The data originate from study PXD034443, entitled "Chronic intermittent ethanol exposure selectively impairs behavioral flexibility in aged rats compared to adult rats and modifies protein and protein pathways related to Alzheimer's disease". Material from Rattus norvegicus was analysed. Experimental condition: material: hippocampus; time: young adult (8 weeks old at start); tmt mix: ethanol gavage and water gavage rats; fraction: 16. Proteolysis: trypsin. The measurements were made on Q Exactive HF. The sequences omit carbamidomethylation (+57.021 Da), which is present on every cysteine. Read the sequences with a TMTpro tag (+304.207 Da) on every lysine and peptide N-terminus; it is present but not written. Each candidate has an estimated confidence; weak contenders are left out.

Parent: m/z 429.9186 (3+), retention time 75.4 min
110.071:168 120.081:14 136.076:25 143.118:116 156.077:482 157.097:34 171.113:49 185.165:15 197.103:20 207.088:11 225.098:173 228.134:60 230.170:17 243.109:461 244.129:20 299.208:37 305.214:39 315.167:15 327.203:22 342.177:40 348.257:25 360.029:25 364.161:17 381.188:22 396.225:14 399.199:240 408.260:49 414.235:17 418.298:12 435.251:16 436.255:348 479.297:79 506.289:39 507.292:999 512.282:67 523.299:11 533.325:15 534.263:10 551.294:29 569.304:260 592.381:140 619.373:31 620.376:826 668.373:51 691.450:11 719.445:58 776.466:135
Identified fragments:
156.077 → y1 +H
243.109 → y2 +S
342.177 → y3 +V
399.199 → y4 +G
512.282 → y5 +L
569.304 → y6 +G
668.373 → y7 +V
436.255 → b1 +M
507.292 → b2 +A
620.376 → b3 +L
719.445 → b4 +V
776.466 → b5 +G
225.098 → y2-H2O
381.188 → y4-H2O
551.294 → y6-H2O
408.260 → a1
479.297 → a2
592.381 → a3
691.450 → a4
143.118 → int(GL-CO)
157.097 → int(VG)
171.113 → int(GL)
228.134 → int(GLG)
244.129 → int(GVS)
327.203 → int(VGLG)
110.071 → imm H
305.214 → whole tag
Proposed peptide: MALVGLGVSH (confident, 99%)
Modified residues: only the fixed ones; Monoisotopic mass: 1286.7341 Da; Cleavages seen: 9 of 9; Protein: Cytochrome b-c1 complex subunit 2, mitochondrial (Uqcrc2, P32551); Organism: Rattus norvegicus; Precursor neutral mass: 1286.734 Da